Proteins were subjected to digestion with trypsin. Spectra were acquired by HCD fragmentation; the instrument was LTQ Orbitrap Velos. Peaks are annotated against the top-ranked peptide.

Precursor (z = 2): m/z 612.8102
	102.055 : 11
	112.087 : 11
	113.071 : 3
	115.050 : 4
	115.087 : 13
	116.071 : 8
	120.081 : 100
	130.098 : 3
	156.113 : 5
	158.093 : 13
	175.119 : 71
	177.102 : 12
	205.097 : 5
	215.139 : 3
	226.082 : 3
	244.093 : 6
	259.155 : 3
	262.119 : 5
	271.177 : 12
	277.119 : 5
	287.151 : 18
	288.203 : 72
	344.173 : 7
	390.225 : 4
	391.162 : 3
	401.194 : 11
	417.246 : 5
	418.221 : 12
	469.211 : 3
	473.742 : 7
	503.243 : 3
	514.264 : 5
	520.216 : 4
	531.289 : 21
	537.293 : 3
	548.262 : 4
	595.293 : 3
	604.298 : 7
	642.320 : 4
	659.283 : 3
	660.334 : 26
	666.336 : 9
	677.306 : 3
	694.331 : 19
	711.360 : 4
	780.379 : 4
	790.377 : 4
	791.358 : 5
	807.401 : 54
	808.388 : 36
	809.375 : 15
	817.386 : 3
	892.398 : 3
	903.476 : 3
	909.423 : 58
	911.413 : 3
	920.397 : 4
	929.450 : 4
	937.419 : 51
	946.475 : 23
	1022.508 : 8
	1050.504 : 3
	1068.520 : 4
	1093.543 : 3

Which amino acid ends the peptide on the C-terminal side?
That is arginine (R).

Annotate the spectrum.
* 120.081 = immonium F
* 288.203 = y2
* 175.119 = y1
* 909.423 = a8
* 807.401 = y6
* 937.419 = b8
* 660.334 = y5
* 946.475 = y7-NH3
* 531.289 = y4
* 694.331 = b6
* 158.093 = y1-NH3
* 177.102 = internal GF-CO
* 418.221 = b4
* 271.177 = y2-NH3
* 401.194 = b4-NH3
* 112.087 = immonium R-NH3
* 102.055 = immonium E
* 666.336 = a6
* 1022.508 = a9
* 604.298 = precursor-NH3^2
* 473.742 = y7-NH3^2
* 244.093 = internal EN
* 262.119 = b3
* 205.097 = internal GF
* 514.264 = y4-NH3
* 417.246 = y3
* 277.119 = internal FE
* 920.397 = b8-NH3
* 115.050 = b2
* 642.320 = y5-H2O
* 390.225 = a4
* 548.262 = b5-NH3
* 1050.504 = b9
* 391.162 = internal FEN
* 1093.543 = y8-NH3
* 677.306 = b6-NH3
* 469.211 = b8^2
* 226.082 = internal EN-H2O

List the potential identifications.
GGFRFENEIR (0.99)

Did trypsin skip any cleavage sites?
Yes: after R4 (1 in all).

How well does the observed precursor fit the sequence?
With a calculated m/z of 612.8096, the error comes to +0.9 ppm.